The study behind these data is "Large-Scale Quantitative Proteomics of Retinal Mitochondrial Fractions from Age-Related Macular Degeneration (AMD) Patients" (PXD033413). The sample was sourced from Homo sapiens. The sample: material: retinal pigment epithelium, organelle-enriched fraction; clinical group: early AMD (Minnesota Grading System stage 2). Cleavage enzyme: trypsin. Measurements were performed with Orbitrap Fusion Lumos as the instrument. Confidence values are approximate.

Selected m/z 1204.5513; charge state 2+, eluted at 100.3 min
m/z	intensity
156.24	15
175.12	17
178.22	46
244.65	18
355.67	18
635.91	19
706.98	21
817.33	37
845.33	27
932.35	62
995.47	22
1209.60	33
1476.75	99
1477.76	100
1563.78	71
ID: LDFC[+57.0215]DGHSPAVTITFVC[+57.0215]PSER
Probability correct: 90%
Theoretical neutral mass: 2407.0937 Da | Precursor mass error: -2.3 ppm | Backbone bonds with an ion: 5 of 20 | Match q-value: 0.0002 | Source protein: Cation-independent mannose-6-phosphate receptor (IGF2R, P11717) | Precursor neutral mass: 2407.088 Da | Residues the ladder does not order: L1-H7, P9-V11, T12-I13, T14-E20
Explained peaks:
1477.76  y13 iso1
1476.75  y13
1563.78  y14
932.35  b8
817.33  a7
1209.60  y10
845.33  b7
995.47  y8
175.12  y1